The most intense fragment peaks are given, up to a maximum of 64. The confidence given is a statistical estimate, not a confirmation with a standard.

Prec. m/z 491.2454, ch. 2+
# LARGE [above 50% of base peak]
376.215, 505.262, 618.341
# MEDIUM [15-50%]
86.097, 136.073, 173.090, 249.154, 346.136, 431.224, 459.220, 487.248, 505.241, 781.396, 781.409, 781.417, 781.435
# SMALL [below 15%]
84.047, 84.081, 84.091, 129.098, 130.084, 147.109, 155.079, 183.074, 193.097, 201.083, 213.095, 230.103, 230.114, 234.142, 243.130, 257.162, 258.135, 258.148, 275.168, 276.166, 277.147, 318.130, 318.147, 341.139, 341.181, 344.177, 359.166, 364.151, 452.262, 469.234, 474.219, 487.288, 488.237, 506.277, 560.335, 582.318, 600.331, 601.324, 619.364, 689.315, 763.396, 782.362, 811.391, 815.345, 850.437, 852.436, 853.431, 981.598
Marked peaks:
| m/z | ion |
|---|---|
| 275.168 | y2 |
| 376.215 | y3 |
| 505.262 | y4 |
| 618.341 | y5 |
| 781.409 | y6 |
| 852.436 | y7 |
| 201.083 | b2 |
| 364.151 | b3 |
| 130.084 | y1-17 |
| 258.148 | y2-17 |
| 487.248 | y4-18 |
| 488.237 | y4-17 |
| 600.331 | y5-18 |
| 601.324 | y5-17 |
| 763.396 | y6-18 |
| 183.074 | b2-18 |
| 346.136 | b3-18 |
| 459.220 | b4-18 |
| 689.315 | b6-18 |
| 173.090 | a2 |
| 243.130 | int(IE) |
| 344.177 | int(IET) |
| 84.081 | imm K-17 |
| 86.097 | imm L/I |
| 136.073 | imm Y |
Call: EAYIETQK, near certain
Modifications: none | Molecular formula: C43H68N10O16 | Intensity explained: 56% | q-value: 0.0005 | Residues the ladder does not order: Q7-K8

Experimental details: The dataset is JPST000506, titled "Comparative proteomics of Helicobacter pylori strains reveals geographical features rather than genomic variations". The sample: organism: Helicobacter pylori. The protease used was trypsin.